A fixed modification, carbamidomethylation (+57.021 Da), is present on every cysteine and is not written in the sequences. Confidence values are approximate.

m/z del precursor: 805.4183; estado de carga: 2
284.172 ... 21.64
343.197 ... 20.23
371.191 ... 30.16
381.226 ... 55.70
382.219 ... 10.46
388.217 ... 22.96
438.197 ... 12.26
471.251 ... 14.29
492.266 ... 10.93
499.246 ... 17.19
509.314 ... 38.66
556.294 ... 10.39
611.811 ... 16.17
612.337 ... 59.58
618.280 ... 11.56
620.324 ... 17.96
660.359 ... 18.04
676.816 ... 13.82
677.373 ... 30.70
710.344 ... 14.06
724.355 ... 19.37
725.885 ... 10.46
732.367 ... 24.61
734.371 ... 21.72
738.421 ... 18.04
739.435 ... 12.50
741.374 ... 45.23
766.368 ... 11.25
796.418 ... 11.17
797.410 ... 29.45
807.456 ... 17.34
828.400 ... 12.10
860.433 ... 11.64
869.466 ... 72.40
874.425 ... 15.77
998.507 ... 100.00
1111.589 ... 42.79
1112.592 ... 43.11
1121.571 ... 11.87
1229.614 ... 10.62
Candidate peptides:
* AADLQLEMTQKPHK - 99%
Elemental formula: C69H116N20O22S
Mass error: -4.6 ppm
Matched intensity: 73%
Backbone bonds with an ion: 10 of 13
Protein match: Branched-chain-amino-acid aminotransferase, mitochondrial (BCAT2, O15382)
Location: 34-47
Precursor neutral mass: 1608.822 Da
Order taken from the database: D3-L4, T9-Q10
Ion assignments: 284.172 (y2 +HK) | 381.226 (y3 +P) | 509.314 (y4 +K) | 738.421 (y6 +TQ) | 869.466 (y7 +M) | 998.507 (y8 +E) | 1111.589 (y9 +L) | 556.294 (y9++) | 620.324 (y10++ +Q) | 734.371 (y12++ +DL) | 371.191 (b4) | 499.246 (b5 +Q) | 612.337 (b6 +L) | 741.374 (b7 +E) | 1229.614 (b11) | 732.367 (b13++ +PH) | 611.811 (y10-NH3++) | 725.885 (y12-NH3++) | 724.355 (b7-NH3) | 343.197 (a4) | 471.251 (a5) | 796.418 (p-H2O++) | 1112.592 (y9 isotope)

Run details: The material is from Homo sapiens. Experimental condition: material: esophagogastric junction tissue. Enzyme: trypsin. Mass spectrometer used: autoflex.